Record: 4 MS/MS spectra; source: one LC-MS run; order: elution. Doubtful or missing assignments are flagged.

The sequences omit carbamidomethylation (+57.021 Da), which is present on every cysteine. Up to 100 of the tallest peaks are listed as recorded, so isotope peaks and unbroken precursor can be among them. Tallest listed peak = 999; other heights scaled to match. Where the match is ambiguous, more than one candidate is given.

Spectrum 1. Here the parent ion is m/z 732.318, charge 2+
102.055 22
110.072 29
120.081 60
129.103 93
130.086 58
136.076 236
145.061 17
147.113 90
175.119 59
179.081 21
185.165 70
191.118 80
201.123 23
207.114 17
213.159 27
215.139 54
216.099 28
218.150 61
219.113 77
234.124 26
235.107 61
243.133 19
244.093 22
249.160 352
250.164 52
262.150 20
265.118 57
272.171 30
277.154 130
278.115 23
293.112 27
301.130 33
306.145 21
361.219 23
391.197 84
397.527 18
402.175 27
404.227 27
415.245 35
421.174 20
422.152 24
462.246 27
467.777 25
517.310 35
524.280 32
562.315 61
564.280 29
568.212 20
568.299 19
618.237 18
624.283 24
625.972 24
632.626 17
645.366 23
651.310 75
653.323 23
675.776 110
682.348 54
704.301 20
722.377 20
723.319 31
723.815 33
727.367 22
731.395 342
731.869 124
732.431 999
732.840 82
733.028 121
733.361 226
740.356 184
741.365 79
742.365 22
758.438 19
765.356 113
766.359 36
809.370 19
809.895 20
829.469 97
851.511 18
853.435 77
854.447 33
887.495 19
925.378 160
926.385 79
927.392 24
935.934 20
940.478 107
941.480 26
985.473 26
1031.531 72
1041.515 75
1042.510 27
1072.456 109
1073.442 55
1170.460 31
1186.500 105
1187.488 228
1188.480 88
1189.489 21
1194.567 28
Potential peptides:
1. LYN[Deamidated]FCNSSCVAK | fairly confident, 95%
Chemical formula: C62H94N16O21S2
Calculated monoisotopic mass: 1462.6221 Da
From protein: Zinc finger MYM-type protein 2 (ZMYM2, Q9UBW7)
Peaks accounted for: 120.081 = immonium F | 129.103 = y1-H2O | 130.086 = y1-NH3 | 136.076 = immonium Y | 147.113 = y1 | 201.123 = y2-NH3 | 218.150 = y2 | 249.160 = a2 | 250.164 = a2 13C | 277.154 = b2 | 422.152 = internal FCN | 564.280 = y5 | 651.310 = y6 | 675.776 = y11(2+) | 723.319 = precursor-H2O(2+) | 723.815 = precursor-H2O(2+) 13C | 765.356 = y7 | 766.359 = y7 13C | 925.378 = y8 | 926.385 = y8 13C | 927.392 = y8 13C2 | 1072.456 = y9 | 1170.460 = y10-NH3 | 1187.488 = y10

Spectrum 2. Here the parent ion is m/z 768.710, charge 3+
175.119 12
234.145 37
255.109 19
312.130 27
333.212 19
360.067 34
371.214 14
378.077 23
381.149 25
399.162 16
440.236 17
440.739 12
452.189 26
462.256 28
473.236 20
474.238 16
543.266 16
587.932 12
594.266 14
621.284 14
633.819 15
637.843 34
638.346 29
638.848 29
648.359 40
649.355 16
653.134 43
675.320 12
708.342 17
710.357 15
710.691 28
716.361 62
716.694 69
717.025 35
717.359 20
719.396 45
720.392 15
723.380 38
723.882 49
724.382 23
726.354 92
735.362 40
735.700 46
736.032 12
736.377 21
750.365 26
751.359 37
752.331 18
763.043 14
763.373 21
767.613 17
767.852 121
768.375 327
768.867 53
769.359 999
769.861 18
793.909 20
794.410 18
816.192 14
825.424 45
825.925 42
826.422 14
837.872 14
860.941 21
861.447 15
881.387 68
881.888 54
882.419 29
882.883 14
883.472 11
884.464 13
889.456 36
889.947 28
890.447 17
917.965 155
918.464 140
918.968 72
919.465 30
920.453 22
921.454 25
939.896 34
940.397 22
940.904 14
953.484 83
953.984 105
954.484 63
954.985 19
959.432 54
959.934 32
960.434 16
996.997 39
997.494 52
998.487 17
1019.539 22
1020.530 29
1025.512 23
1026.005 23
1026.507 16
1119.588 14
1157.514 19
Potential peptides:
1. [Carbamyl]-GGPGSAGGAGFPREPSPPQAGPGGAK | fairly confident, 90%
Chemical formula: C98H150N32O33
Calculated monoisotopic mass: 2303.1043 Da
From protein: Transcription factor MafA (MAFA, Q8NHW3)
Peaks accounted for: 255.109 = b3 | 312.130 = b4 | 381.149 = b5-H2O | 399.162 = b5 | 440.236 = y10(2+) | 440.739 = y10(2+) 13C | 452.189 = b6-H2O | 621.284 = b14(2+) | 716.361 = y24(3+) | 716.694 = y24(3+) 13C | 717.025 = y24(3+) 13C2 | 717.359 = y24(3+) 13C3 | 723.380 = y15(2+) | 723.882 = y15(2+) 13C | 724.382 = y15(2+) 13C2 | 763.043 = precursor-NH3(3+) | 763.373 = precursor-NH3(3+) 13C | 825.424 = y17(2+) | 825.925 = y17(2+) 13C | 826.422 = y17(2+) 13C2 | 860.941 = y18(2+) | 861.447 = y18(2+) 13C | 889.456 = y19(2+) | 917.965 = y20(2+) | 918.464 = y20(2+) 13C | 918.968 = y20(2+) 13C2 | 919.465 = y20(2+) 13C3 | 953.484 = y21(2+) | 953.984 = y21(2+) 13C | 954.484 = y21(2+) 13C2 | 954.985 = y21(2+) 13C3 | 996.997 = y22(2+) | 997.494 = y22(2+) 13C | 1025.512 = y23(2+) | 1026.005 = y23(2+) 13C | 1026.507 = y23(2+) 13C2

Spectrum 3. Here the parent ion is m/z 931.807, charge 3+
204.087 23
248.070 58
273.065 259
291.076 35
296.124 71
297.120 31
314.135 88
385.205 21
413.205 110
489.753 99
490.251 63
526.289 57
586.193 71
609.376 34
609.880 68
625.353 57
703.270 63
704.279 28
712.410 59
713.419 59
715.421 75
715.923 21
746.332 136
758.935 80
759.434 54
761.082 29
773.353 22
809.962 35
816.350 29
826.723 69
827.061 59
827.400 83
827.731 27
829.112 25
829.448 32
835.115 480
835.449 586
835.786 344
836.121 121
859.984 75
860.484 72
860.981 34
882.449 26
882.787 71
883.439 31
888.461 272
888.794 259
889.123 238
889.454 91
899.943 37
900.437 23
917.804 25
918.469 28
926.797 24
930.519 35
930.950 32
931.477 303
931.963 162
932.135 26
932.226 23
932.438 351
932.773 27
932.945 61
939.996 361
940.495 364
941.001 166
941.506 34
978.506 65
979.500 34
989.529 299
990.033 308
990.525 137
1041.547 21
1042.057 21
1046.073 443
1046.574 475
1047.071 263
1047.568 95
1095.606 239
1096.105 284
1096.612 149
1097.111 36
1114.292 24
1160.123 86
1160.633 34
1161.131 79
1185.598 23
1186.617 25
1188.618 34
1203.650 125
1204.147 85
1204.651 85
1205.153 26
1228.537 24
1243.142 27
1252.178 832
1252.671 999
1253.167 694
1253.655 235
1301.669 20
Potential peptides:
1. [Carbamyl]-SCPSEVLVCTTSPDRPGPPTRPLVK | fairly confident, 90%
Chemical formula: C118H197N35O39S2
Calculated monoisotopic mass: 2792.3949 Da
From protein: Fibronectin type III domain-containing protein 3B (FNDC3B, Q53EP0)
Peaks accounted for: 273.065 = b2-H2O | 291.076 = b2 | 296.124 = internal PSE-H2O | 314.135 = internal PSE | 413.205 = internal PSEV | 526.289 = internal PSEVL | 586.193 = b5-H2O | 609.376 = y11(2+) | 625.353 = internal PSEVLV | 703.270 = b6 | 704.279 = b6 13C | 715.421 = y13(2+) | 715.923 = y13(2+) 13C | 758.935 = y14(2+) | 759.434 = y14(2+) 13C | 816.350 = b7 | 835.115 = y23(3+) | 835.449 = y23(3+) 13C | 835.786 = y23(3+) 13C2 | 836.121 = y23(3+) 13C3 | 859.984 = y16(2+) | 860.484 = y16(2+) 13C | 860.981 = y16(2+) 13C2 | 888.461 = y24(3+) | 888.794 = y24(3+) 13C | 889.123 = y24(3+) 13C2 | 889.454 = y24(3+) 13C3 | 939.996 = y17(2+) | 940.495 = y17(2+) 13C | 941.001 = y17(2+) 13C2 | 941.506 = y17(2+) 13C3 | 989.529 = y18(2+) | 990.033 = y18(2+) 13C | 1046.073 = y19(2+) | 1046.574 = y19(2+) 13C | 1047.071 = y19(2+) 13C2 | 1047.568 = y19(2+) 13C3 | 1095.606 = y20(2+) | 1096.105 = y20(2+) 13C | 1096.612 = y20(2+) 13C2 | 1097.111 = y20(2+) 13C3 | 1160.123 = y21(2+) | 1160.633 = y21(2+) 13C | 1161.131 = y21(2+) 13C2 | 1203.650 = y22(2+) | 1204.147 = y22(2+) 13C | 1204.651 = y22(2+) 13C2 | 1205.153 = y22(2+) 13C3 | 1252.178 = y23(2+) | 1252.671 = y23(2+) 13C | 1253.167 = y23(2+) 13C2

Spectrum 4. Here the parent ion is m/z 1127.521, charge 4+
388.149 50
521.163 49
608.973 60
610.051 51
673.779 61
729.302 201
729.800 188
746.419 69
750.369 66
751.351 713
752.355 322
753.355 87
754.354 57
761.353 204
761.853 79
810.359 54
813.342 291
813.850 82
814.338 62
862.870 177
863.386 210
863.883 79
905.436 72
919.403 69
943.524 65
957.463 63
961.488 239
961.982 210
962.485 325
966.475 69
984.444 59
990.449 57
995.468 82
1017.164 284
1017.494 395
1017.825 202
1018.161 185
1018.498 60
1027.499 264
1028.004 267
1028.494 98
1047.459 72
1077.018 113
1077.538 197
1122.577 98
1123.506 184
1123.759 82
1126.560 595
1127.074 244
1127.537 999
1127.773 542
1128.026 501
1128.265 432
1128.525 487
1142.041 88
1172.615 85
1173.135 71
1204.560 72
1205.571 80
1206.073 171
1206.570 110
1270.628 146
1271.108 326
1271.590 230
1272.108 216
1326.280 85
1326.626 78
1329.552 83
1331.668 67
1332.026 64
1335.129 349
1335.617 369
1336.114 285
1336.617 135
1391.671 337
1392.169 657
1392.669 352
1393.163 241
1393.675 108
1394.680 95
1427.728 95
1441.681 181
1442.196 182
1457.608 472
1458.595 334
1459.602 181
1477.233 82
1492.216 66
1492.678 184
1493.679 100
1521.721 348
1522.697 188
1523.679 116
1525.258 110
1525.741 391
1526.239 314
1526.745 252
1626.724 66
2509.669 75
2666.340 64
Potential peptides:
1. ADSQEPSHFDSQQPAVLEEEEVMIAHAHPQEVYNEYVPR isolated at M+1 | doubtful, 35%
2. ADSQEPSHFDSQQPAVLEEEEVMIAHAHPQEVYN[Deamidated]EYVPR | doubtful, 25%
Peaks accounted for, assuming the first: 729.302 = b13(2+) | 729.800 = b13(2+) 13C | 813.342 = b15(2+) | 813.850 = b15(2+) 13C | 862.870 = b16(2+) | 905.436 = y15(2+) | 919.403 = b17(2+) | 1017.164 = y26(3+) | 1017.494 = y26(3+) 13C | 1017.825 = y26(3+) 13C2 | 1018.161 = y26(3+) 13C3 | 1027.499 = y17(2+) | 1028.004 = y17(2+) 13C | 1077.018 = y18(2+) | 1206.073 = y20(2+) | 1206.570 = y20(2+) 13C | 1329.552 = b12 | 1335.129 = y22(2+) | 1391.671 = y23(2+) | 1392.169 = y23(2+) 13C | 1392.669 = y23(2+) 13C2 | 1393.163 = y23(2+) 13C3 | 1457.608 = b13 | 1525.258 = y26(2+)

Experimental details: Sample species: Homo sapiens. Conditions of this sample: strain: U2OS; treatment: hydroxyurea; time: 24 h; extract: His10-SUMO-2 conjugate purification (denaturing). Proteolysis: trypsin. Method used for fragmentation: HCD.